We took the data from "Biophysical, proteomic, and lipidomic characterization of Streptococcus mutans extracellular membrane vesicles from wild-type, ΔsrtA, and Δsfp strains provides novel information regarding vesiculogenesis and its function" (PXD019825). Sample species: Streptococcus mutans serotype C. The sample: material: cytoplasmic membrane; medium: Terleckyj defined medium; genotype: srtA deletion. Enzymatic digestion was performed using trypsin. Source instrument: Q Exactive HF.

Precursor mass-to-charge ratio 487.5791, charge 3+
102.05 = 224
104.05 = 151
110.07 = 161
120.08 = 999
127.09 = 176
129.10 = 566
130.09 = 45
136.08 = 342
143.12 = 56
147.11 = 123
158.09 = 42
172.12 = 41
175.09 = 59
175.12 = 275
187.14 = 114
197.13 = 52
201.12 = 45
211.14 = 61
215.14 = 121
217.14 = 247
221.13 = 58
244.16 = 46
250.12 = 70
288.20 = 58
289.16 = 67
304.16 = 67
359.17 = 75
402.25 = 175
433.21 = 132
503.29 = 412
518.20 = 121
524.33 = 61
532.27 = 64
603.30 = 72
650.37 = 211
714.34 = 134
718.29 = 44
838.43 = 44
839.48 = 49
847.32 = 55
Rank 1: MINYTSTFTLNR - almost certain, 99%
Mass error: +1.7 ppm | Matched intensity: 56% | Bonds covered: 7 of 11 | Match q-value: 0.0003 | Protein: Aconitate hydratase A (acn, Q59938) | Location: 1-12 | Precursor neutral mass: 1459.715 Da | Residues the ladder does not order: M1-N3, Y4-T5, S6-T7
Fragment ions:
175.12	y1
289.16	y2
402.25	y3
503.29	y4
650.37	y5
838.43	y7
359.17	b3
158.09	y1-NH3
217.14	a2
187.14	internal-TL-CO
197.13	internal-TL-H2O
215.14	internal-TL
104.05	immonium M
120.08	immonium F
136.08	immonium Y